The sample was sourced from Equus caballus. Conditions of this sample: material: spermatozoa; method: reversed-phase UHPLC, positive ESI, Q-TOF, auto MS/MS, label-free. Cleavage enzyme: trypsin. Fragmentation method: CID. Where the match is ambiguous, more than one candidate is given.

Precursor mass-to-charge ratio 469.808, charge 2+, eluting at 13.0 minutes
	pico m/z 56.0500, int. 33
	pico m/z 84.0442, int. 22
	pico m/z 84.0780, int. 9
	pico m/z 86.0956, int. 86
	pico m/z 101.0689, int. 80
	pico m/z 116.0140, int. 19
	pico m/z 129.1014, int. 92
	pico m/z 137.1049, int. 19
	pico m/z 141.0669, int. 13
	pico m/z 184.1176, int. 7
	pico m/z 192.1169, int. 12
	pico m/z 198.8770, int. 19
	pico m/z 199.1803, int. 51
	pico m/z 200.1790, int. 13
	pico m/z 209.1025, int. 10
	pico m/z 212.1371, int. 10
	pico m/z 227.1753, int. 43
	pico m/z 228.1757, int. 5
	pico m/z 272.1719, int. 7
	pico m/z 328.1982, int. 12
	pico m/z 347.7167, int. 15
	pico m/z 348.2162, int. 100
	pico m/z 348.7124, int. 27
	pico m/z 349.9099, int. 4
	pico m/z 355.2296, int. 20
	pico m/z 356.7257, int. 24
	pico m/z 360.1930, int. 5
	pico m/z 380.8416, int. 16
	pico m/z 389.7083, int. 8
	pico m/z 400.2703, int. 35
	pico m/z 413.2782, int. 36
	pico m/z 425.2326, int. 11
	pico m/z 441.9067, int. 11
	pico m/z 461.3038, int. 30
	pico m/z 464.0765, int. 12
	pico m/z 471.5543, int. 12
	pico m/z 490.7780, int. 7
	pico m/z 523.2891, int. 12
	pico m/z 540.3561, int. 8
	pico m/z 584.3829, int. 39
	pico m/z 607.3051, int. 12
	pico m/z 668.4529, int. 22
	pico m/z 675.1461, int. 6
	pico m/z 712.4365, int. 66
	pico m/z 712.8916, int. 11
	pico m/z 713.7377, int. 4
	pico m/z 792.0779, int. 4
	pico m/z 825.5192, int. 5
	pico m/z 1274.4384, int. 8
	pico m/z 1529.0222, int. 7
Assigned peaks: 348.2162: y6-NH3++, 86.0956: imm. L/I, 101.0689: imm. Q, 712.4365: y6, 199.1803: a2, 227.1753: b2, 584.3829: y5, 400.2703: y3, 461.3038: precursor-NH3++, 356.7257: y6++, 84.0442: imm. Q-NH3, 355.2296: b3, 272.1719: y2, 825.5192: y7
Candidate sequences: {"ILQLAKPR": 0.95}
PTMs: none
Formula: C43H79N13O10
Calculated monoisotopic mass: 937.6073 Da
Backbone bonds with an ion: 5 of 7
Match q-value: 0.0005
Order not fixed by the main ion series: L4-A5, P7-R8